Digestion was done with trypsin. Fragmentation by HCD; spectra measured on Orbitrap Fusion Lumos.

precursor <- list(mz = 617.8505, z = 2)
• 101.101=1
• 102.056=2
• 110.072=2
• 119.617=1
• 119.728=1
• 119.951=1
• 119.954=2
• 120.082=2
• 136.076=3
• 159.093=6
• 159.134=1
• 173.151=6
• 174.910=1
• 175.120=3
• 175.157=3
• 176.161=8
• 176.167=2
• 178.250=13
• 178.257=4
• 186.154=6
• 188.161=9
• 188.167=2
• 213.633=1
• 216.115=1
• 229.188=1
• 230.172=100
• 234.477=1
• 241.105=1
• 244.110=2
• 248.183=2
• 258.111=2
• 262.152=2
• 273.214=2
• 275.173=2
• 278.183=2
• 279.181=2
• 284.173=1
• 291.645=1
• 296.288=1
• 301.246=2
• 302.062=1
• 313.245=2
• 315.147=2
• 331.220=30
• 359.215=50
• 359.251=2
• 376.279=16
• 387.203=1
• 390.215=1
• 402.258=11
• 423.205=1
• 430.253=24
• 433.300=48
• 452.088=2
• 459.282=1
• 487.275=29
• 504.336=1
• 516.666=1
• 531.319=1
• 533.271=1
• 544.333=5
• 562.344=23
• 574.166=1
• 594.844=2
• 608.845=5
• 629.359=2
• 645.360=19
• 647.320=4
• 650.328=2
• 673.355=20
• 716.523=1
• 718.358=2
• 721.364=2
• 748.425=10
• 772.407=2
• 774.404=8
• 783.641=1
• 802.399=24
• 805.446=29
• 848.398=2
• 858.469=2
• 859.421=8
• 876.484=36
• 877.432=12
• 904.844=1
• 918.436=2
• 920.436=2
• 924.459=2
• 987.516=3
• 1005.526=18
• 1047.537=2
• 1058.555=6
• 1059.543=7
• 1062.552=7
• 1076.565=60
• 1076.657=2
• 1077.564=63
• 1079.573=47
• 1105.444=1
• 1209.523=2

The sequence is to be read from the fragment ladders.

Converting the precursor at m/z 617.8505 (2+) to neutral mass gives 1233.686 Da.

Stepping through the y ions from the C-terminus, beginning from water plus a proton (19.018):
y1 376.279: +357.261 = K(+229.16)
y2 433.300: +57.021 = G
y3 562.344: +129.044 = E
y4 748.425: +186.081 = W
y5 805.446: +57.021 = G
y6 876.484: +71.038 = A
Gap from the last y ion to MH+: 358.21 = E with the terminal +229.16

b series, N-terminal end first, starting from the mass of a proton (1.007):
b1 359.215: +358.208 = E with the terminal +229.16
b2 430.253: +71.038 = A
b3 487.275: +57.022 = G
b4 673.355: +186.080 = W
b5 802.399: +129.044 = E
b6 859.421: +57.022 = G
Last b ion to MH+ minus water: 357.26 = K(+229.16)

It matches (+229.16)-EAGWEGK(+229.16), which is 1233.676 Da by calculation.

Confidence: very strong
Peak labels: 102.056 = Imm-E, 159.093 = Imm-W, 216.115 = internal GW-CO, 230.172 = intact tag, 244.110 = internal GW, 315.147 = internal AGW, 331.220 = a1+, 359.215 = b1+, 359.251 = y1-NH3+, 376.279 = y1+, 402.258 = a2+, 430.253 = b2+, 433.300 = y2+, 459.282 = a3+, 487.275 = b3+, 544.333 = y3-H2O+, 562.344 = y3+, 608.845 = precursor-H2O++, 645.360 = a4+, 673.355 = b4+, 748.425 = y4+, 774.404 = a5+, 802.399 = b5+, 805.446 = y5+, 858.469 = y6-H2O+, 859.421 = b6+, 876.484 = y6+